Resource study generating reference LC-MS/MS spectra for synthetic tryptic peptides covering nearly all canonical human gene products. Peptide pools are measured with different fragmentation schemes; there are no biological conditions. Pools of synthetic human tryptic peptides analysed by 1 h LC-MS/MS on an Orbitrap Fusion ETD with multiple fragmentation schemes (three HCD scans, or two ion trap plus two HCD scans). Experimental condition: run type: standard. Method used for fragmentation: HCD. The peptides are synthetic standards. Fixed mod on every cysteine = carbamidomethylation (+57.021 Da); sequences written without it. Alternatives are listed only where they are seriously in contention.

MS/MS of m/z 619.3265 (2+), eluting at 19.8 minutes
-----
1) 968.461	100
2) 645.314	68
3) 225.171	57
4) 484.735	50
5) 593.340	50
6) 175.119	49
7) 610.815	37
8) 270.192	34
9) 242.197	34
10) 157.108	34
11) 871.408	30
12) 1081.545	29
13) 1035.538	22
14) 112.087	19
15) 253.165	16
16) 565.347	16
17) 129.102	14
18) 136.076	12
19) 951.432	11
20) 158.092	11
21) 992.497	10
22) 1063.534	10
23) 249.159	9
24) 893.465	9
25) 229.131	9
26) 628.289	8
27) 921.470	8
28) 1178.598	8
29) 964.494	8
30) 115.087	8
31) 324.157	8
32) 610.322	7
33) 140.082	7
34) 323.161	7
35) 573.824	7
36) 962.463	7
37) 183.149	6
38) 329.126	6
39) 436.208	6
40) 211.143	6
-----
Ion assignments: y1 175.119; y6 645.314; y6 2+ 323.161; y8 871.408; y8 2+ 436.208; y9 968.461; y9 2+ 484.735; y10 1081.545; b2 270.192; b5 593.340; b9 992.497; b10 1063.534; y1-H2O 157.108; y1-NH3 158.092; y2-NH3 229.131; y6-NH3 628.289; y9-NH3 951.432; b2-NH3 253.165; a2 242.197; a5 565.347; a10 1035.538; prec-H2O 2+ 610.322; prec-NH3 2+ 610.815; internal LP-CO 183.149; internal LP 211.143; internal PPE 324.157; internal PCA 329.126; Imm-R-NH3 112.087
Peptide candidates:
  RLPPEPCAAAR 99%
PTMs: only the fixed ones
Calculated mass: 1236.6397 Da
Cleavages seen: 6 of 10
Observed mass: 1236.638 Da